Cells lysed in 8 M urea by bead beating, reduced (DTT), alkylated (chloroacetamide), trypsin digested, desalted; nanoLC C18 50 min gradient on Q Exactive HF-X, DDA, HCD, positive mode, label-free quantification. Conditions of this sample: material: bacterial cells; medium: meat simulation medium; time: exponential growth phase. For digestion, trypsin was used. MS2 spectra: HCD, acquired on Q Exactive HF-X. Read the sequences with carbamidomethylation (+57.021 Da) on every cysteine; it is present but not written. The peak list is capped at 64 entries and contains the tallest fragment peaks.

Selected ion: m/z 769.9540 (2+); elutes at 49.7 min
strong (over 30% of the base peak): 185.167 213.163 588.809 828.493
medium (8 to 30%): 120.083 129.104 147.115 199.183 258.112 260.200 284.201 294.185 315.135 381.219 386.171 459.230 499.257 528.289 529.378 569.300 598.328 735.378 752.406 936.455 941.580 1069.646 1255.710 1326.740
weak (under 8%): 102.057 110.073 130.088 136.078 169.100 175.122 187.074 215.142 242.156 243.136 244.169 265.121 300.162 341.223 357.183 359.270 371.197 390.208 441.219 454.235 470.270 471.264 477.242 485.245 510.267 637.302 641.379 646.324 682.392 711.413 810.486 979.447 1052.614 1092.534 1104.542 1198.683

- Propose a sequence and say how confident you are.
  - VIAGEQIPSDGIVLK: very strong

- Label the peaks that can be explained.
  y1	147.12
y2	260.20
y3	359.27
y5	529.38
y8	828.49
y9	941.58
y10	1069.65
y11	1198.68
y12	1255.71
y13	1326.74
b2	213.16
b3	284.20
b4	341.22
b5	470.27
b6	598.33
b7	711.41
y1-18	129.10
y1-17	130.09
y8-18	810.49
y10-17	1052.61
a2	185.17
int GE	187.07
int EQ	258.11
int GEQ	315.14
int EQI	371.20
int AGEQ	386.17
int PSDGIV	569.30
imm. E	102.06
Probably mixed in: HLEEQLGEPALLEDPEAYQK/3 at m/z 770.40, with b5 637.30, y6 735.38, b8 936.46, y8 979.45, y9 1092.53, b10 1104.54